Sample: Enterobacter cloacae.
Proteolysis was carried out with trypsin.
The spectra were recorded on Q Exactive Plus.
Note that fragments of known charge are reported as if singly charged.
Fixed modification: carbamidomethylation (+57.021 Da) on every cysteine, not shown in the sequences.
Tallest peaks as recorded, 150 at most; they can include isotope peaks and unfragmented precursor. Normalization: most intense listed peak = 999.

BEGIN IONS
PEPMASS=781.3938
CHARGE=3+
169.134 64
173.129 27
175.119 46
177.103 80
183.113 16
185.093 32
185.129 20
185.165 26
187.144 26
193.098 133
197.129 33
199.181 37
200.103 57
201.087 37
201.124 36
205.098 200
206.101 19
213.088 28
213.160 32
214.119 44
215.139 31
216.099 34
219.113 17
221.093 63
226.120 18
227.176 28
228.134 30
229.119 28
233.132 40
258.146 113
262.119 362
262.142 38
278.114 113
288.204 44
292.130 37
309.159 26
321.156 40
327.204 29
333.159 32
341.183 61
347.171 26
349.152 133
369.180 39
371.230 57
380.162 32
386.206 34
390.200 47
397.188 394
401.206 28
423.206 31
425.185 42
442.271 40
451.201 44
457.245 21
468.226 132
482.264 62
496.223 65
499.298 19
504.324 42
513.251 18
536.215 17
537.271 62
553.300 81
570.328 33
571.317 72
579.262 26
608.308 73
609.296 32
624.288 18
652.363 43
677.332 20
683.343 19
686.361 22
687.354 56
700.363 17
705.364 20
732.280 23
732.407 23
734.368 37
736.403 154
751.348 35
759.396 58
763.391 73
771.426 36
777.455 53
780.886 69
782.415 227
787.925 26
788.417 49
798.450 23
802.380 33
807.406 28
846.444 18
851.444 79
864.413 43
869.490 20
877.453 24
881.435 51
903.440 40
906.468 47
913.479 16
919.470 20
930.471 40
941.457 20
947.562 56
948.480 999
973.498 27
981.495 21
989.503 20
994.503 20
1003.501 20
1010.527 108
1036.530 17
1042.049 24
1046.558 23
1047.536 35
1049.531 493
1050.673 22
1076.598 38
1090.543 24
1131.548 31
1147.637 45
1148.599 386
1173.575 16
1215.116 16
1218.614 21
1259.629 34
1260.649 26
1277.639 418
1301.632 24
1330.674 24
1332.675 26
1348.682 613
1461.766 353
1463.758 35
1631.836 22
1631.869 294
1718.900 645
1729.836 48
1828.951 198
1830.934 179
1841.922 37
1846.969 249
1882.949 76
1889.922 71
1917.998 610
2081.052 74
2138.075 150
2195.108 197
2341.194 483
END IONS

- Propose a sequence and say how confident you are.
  {"FGGYAQSGLLAEVTPDKAFQDK": 0.99}

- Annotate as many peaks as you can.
  173.129	internal-VT-CO
177.103	a2
183.113	internal-VT-H2O
185.093	internal-PD-CO
185.129	internal-LA
193.098	internal-GY-CO
199.181	internal-LL-CO
200.103	internal-AQ
201.087	internal-AE
201.124	internal-VT
205.098	b2
206.101	b2 isotope
213.088	internal-PD
216.099	internal-QS
219.113	internal-AF
221.093	internal-GY
227.176	internal-LL
229.119	internal-EV
258.146	internal-SGL
262.119	b3
262.142	y2
278.114	internal-GGY
292.130	internal-GYA
341.183	internal-PDK
347.171	internal-AFQ
349.152	internal-GGYA
371.230	internal-SGLL
386.206	internal-QSGL
390.200	y3
397.188	a4
401.206	internal-AEVT
425.185	b4
468.226	a5
496.223	b5
537.271	y4
608.308	y5
624.288	b6
687.354	internal-PDKAFQ
736.403	y6
787.925	y14++
851.444	y16-NH3++
930.471	y8-H2O
948.480	y8
994.503	b10
1047.536	b11-H2O
1049.531	y9
1148.599	y10
1259.629	y11-H2O
1277.639	y11
1330.674	y12-H2O
1348.682	y12
1461.766	y13
1631.869	y15
1718.900	y16
1828.951	y17-H2O
1846.969	y17
1917.998	y18
2081.052	b20
2138.075	y20
2195.108	y21

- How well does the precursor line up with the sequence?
  Theory gives m/z 781.3936; the error is then +0.2 ppm.

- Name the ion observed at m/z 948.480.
  m/z 948.480, ion y8, the last 8 residues (PDKAFQDK), charge 1+.

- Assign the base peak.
  Peak at m/z 948.480, assigned y8: the last 8 residues (PDKAFQDK), charge 1+.